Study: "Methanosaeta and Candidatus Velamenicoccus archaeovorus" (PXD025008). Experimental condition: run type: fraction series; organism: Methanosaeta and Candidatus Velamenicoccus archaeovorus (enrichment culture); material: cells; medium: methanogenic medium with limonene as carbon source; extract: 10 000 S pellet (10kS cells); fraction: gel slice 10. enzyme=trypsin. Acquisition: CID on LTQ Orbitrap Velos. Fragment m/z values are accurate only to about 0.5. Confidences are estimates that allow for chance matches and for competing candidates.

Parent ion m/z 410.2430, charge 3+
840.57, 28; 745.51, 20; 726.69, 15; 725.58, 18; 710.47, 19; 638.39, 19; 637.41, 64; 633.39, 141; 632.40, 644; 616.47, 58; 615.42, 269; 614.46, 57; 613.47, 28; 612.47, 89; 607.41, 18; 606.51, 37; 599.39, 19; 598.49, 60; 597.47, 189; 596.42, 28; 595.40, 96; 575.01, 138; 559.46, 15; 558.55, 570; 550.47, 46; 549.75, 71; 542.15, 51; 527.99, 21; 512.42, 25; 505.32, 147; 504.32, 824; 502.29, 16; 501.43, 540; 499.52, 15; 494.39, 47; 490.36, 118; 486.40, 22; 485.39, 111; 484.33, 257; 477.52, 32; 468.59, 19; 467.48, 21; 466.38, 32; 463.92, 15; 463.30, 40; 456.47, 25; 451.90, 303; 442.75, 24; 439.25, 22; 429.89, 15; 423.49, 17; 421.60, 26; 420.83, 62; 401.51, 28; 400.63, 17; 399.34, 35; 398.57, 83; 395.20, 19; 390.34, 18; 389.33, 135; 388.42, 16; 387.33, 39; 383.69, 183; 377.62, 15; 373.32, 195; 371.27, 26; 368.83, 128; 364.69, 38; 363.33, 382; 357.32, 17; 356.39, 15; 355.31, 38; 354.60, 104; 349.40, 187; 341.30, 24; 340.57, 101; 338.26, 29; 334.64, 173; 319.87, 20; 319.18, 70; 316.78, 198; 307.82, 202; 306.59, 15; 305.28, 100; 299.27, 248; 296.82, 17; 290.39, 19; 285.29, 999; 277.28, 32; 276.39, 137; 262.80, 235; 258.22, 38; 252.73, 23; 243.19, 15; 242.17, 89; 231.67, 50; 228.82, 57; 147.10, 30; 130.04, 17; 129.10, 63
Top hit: LKEILQDIEK (99%)
Mods: none | Calculated monoisotopic mass: 1227.7075 Da | Precursor mass error: -0.2 ppm | Intensity explained: 45% | Backbone bonds with an ion: 8 of 9 | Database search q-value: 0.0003 | Neutral mass: 1227.707 Da | Stretches of unproven order: E3-I4
Interpreted peaks:
| m/z | ion |
|---|---|
| 147.10 | y1 |
| 242.17 | b2 |
| 258.22 | y2-18 |
| 299.27 | b5(2+) |
| 307.82 | y5-18(2+) |
| 316.78 | y5(2+) |
| 363.33 | b6(2+) |
| 373.32 | y6(2+) |
| 389.33 | y3 |
| 390.34 | y3 iso1 |
| 466.38 | b4-18 |
| 477.52 | b8(2+) |
| 484.33 | b4 |
| 485.39 | b4 iso1 |
| 494.39 | y8(2+) |
| 504.32 | y4 |
| 505.32 | y4 iso1 |
| 558.55 | y9(2+) |
| 597.47 | b5 |
| 598.49 | b5 iso1 |
| 632.40 | y5 |
| 633.39 | y5 iso1 |
| 745.51 | y6 |
| 840.57 | b7 |